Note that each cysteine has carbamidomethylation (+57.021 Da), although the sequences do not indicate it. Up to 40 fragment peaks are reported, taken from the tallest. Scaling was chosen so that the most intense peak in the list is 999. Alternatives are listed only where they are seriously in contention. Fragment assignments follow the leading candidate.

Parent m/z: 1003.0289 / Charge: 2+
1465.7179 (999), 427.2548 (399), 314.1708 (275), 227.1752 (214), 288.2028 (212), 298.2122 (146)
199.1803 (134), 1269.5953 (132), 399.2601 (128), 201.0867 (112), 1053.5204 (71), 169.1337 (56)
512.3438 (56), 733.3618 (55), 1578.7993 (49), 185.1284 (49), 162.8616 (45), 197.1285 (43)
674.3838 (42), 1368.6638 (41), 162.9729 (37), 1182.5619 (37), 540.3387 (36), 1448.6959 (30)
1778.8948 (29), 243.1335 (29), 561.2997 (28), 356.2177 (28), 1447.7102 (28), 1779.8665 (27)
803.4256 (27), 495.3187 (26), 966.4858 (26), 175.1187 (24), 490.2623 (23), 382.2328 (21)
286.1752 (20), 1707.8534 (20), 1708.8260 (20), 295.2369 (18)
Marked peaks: y_13 = 1465.72, b_4 = 427.25, int LAE = 314.17, b_2 = 227.18, y_2 = 288.20, b_3 = 298.21, a_2 = 199.18, y_11 = 1269.60, a_4 = 399.26, int AE = 201.09, y_9 = 1053.52, int PV-CO = 169.13, a_5 = 512.34, y_13 2+ = 733.36, y_14 = 1578.80, int LA = 185.13, int PV = 197.13, y_6 = 674.38, y_12 = 1368.66, y_10 = 1182.56, b_5 = 540.34, y_13-NH3 = 1448.70, y_16 = 1778.89, int EI = 243.13, y_5 = 561.30, y_13-H2O = 1447.71, y_7 = 803.43, y_8 = 966.49, y_1 = 175.12, y_4 = 490.26, y_15 = 1707.85
Top candidate: ILAEIPVSESYELASDLR
Estimated confidence: very high, 99%
Other candidates: n/a
PTMs: none | Molecular formula: C89H145N21O31 | Precursor mass error: +0.9 ppm | Intensity explained: 94% | Bonds covered: 15 of 17 | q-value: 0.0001 | Precursor neutral mass: 2004.043 Da

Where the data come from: enzyme=trypsin. Note that the data were acquired on Orbitrap Exploris 480 with HCD fragmentation.